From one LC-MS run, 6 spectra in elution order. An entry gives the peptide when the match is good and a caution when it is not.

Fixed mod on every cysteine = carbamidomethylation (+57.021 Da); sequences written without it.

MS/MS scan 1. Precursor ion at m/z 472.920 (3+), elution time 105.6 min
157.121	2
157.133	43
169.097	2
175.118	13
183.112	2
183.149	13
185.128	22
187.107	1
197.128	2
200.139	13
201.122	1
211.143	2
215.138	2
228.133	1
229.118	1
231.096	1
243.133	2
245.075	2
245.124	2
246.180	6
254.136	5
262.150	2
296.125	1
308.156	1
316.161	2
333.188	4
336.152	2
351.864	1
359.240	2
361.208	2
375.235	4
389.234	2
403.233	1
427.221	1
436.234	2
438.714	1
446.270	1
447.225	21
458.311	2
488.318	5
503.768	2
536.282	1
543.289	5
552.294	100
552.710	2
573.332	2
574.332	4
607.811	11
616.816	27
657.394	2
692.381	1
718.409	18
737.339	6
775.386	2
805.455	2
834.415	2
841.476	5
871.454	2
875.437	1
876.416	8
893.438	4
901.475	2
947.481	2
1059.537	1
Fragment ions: {"175.12": "y1 +R", "262.15": "y2 +S", "333.19": "y3 +A", "446.27": "y4 +L", "574.33": "y5 +Q", "893.44": "y8 +PAE[Cation:Na]", "447.23": "y8^2", "503.77": "y9^2 +I", "552.29": "y10^2 +P", "616.82": "y11^2 +E", "185.13": "b2 +AL", "245.12": "y2-17", "316.16": "y3-17", "875.44": "y8-18", "876.42": "y8-17", "438.71": "y8-17^2", "543.29": "y10-18^2", "607.81": "y11-18^2", "157.13": "a2", "169.10": "int. PA", "183.15": "int. PI-28", "211.14": "int. PI", "215.14": "int. LE-28", "243.13": "int. LE"}
Best candidate: ALEPIPAEQLASR + a sodium ion in place of a proton (+21.982 Da) (site open) 0.90
Source protein: Glucose-6-phosphate 1-dehydrogenase (zwf, O68282)
Neutral mass: 1415.738 Da

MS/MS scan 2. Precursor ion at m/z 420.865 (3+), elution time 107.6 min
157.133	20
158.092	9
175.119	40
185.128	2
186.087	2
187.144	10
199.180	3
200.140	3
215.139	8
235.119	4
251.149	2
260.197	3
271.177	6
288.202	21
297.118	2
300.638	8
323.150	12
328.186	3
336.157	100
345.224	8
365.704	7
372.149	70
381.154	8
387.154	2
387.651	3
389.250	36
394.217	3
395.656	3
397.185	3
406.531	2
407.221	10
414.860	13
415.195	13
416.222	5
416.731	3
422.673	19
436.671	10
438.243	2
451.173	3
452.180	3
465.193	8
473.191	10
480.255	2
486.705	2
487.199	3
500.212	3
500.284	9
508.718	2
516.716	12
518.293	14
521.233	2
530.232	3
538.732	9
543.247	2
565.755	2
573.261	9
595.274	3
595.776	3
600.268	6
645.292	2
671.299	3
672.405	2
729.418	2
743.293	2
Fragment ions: no assignments
Best candidate: no peptide assigned
Neutral mass: 1259.573 Da

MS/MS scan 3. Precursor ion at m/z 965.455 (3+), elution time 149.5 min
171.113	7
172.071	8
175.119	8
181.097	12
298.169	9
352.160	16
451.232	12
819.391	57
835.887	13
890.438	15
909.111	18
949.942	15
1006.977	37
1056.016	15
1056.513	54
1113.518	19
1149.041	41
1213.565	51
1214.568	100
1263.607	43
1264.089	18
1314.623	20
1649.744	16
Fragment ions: {"175.12": "y1 +R", "819.39": "y9", "890.44": "y10 +A", "949.94": "y20^2", "1056.02": "y22^2 +VI", "1113.52": "y23^2 +D", "1149.04": "y24^2 +A", "1213.57": "y25^2 +E", "172.07": "b2 +GN", "352.16": "b4-18", "451.23": "b5-18", "171.11": "int. GI"}
Best candidate: GNPTVEADVILDNGIVGSACAPSGASTGSR plus a sodium ion in place of a proton (+21.982 Da), site not determined 0.40
Neutral mass: 2893.343 Da

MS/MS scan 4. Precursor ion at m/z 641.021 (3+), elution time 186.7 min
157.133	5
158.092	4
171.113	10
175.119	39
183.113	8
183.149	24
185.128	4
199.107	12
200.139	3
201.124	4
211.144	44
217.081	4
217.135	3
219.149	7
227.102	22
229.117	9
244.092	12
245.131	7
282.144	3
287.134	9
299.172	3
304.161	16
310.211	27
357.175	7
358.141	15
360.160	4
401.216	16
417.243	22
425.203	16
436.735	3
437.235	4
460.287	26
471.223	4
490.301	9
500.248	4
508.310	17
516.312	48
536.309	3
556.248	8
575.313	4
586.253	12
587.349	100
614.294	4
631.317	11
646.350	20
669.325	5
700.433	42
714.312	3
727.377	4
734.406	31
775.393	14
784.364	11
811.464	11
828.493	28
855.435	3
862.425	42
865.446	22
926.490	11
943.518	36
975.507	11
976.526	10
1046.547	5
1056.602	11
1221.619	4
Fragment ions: {"175.12": "y1 +R", "304.16": "y2 +E", "417.24": "y3 +I", "516.31": "y4 +V", "587.35": "y5 +A", "700.43": "y6 +L", "828.49": "y7 +Q", "943.52": "y8 +D", "1056.60": "y9 +L", "211.14": "b2 +PL", "310.21": "b3 +V", "508.31": "b5 +PT", "734.41": "b7 +PE", "865.45": "b8 +M", "1221.62": "b11 +LDQ", "158.09": "y1-17", "287.13": "y2-17", "811.46": "y7-17", "926.49": "y8-17", "490.30": "b5-18", "183.15": "a2", "157.13": "int. LA-28", "171.11": "int. AV", "185.13": "int. LA", "199.11": "int. PT", "201.12": "int. LD-28", "217.14": "int. ML-28", "227.10": "int. PE", "229.12": "int. LD", "244.09": "int. DQ", "245.13": "int. ML", "357.18": "int. LDQ", "358.14": "int. PEM", "360.16": "int. MLD", "425.20": "int. PTPE", "471.22": "int. PEML", "586.25": "int. PEMLD", "669.33": "int. PTPEML", "714.31": "int. PEMLDQ"}
Best candidate: PLVPTPEMLDQLAVIER 0.99
Source protein: UDP-N-acetyl-2-amino-2-deoxy-D-glucuronate oxidase (wbpB, G3XD23)
Neutral mass: 1920.041 Da

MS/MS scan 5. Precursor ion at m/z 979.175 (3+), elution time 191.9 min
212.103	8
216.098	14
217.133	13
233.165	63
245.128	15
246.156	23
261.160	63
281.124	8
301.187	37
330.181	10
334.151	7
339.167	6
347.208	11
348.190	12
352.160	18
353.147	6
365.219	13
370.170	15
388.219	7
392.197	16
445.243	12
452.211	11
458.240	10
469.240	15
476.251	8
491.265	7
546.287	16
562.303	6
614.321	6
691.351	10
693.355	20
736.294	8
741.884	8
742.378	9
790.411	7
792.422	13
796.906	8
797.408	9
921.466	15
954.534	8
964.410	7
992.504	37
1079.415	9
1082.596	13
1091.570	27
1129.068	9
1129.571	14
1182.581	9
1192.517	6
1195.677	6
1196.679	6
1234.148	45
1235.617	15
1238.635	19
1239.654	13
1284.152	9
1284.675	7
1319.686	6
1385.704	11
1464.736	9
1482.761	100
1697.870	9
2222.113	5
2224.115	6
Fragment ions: {"246.16": "y2 +AR", "614.32": "y6", "954.53": "y10", "1082.60": "y12 +GA", "1195.68": "y13 +L", "1129.07": "y23^2", "1234.15": "y25^2 +PI", "212.10": "b2 +NP", "370.17": "b4 +SA", "469.24": "b5 +V", "281.12": "b3-18", "352.16": "b4-18", "353.15": "b4-17", "452.21": "b5-17", "1129.57": "b12-17", "1196.68": "y13 iso1"}
Best candidate: NPSAVPIPAANNMEQAILGAGGILPVGDAR and a sodium ion in place of a proton (+21.982 Da), position not fixed by the fragments 0.40
Neutral mass: 2934.503 Da

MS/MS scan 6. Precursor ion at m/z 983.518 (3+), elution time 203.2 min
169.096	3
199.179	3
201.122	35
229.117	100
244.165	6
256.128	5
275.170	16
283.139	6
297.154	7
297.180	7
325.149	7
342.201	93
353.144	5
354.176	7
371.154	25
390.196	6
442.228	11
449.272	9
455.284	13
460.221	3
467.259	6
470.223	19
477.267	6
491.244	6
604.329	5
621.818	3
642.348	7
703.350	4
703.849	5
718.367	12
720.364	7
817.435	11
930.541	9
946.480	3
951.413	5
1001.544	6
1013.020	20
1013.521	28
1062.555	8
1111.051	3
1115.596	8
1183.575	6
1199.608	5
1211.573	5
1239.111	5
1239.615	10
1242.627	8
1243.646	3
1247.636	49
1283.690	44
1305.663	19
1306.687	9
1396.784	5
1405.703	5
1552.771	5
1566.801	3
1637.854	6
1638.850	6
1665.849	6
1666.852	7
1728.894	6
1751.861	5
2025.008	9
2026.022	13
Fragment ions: no assignments
Best candidate: not identified
Neutral mass: 2947.532 Da

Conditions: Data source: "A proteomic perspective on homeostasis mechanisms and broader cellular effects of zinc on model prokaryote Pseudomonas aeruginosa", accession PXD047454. Material from Pseudomonas aeruginosa PAO1 was analysed. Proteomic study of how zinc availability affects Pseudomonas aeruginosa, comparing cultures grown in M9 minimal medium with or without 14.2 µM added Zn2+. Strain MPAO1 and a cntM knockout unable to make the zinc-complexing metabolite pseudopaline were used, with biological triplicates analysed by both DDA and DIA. Recorded for this sample: material: cells; medium: M9 minimal medium; time: 16 h (mid-log phase). The digestion used trypsin. Acquired on Q Exactive.